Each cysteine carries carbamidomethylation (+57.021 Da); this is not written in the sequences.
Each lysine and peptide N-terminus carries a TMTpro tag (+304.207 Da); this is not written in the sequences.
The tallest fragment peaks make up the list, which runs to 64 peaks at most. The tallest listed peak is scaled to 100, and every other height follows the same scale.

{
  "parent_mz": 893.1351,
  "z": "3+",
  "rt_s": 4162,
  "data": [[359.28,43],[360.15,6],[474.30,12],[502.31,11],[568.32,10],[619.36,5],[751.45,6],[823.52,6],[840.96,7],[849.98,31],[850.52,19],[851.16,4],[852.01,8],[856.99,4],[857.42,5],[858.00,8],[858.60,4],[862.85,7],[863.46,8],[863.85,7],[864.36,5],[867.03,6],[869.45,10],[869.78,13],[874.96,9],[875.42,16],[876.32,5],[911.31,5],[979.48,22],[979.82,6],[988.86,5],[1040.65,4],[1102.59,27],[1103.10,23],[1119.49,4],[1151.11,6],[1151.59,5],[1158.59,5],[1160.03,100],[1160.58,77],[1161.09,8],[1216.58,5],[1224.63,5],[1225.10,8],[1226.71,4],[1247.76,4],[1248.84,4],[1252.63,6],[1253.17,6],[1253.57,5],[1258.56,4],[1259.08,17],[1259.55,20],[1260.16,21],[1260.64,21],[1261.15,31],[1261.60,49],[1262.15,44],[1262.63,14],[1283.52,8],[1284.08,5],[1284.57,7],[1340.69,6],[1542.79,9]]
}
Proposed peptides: {"GVCAATDRPVVASGGVSSLDDLRA": "99%"}
Elemental formula: C105[13C]7H190N32[15N]2O39S | Backbone bonds with an ion: 10 of 23 | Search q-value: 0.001 | From protein: Phosphoribosyl isomerase A (priA, A0A291Q6C7) | Location: 184-207 | Peptide ends: one end was not made by the enzyme | Order not shown by the fragments: G1-D7, P9-V11, S13-G14, V16-S18, L19-D20, R23-A24
Peak assignments: y(3)+ at 359.28, y(3)+ M+1 at 360.15, y(4)+ at 474.30, b(8)++ at 568.32, b(12)++ at 751.45, b(14)++ at 823.52, y(17)-H2O++ at 840.96, y(17)++ at 849.98, b(15)++ at 852.01, b(7)+ at 979.48, b(18)++ at 988.86, b(20)++ at 1102.59, b(21)-H2O++ at 1151.11, b(21)++ at 1160.03, b(22)++ at 1216.58, y(13)+ at 1247.76, y(16)+ at 1542.79

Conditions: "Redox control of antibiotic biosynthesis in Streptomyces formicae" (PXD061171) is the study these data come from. The sample was taken from Streptomyces formicae. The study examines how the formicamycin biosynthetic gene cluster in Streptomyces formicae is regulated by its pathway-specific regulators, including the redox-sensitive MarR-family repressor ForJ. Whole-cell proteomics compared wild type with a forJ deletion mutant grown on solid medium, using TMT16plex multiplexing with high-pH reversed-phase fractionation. Sample details: material: whole-cell biomass; medium: SFM agar; time: 5 days growth. Protease used: trypsin. MS/MS on Orbitrap Eclipse, fragmentation by CID. Fragment m/z values are accurate only to about 0.5.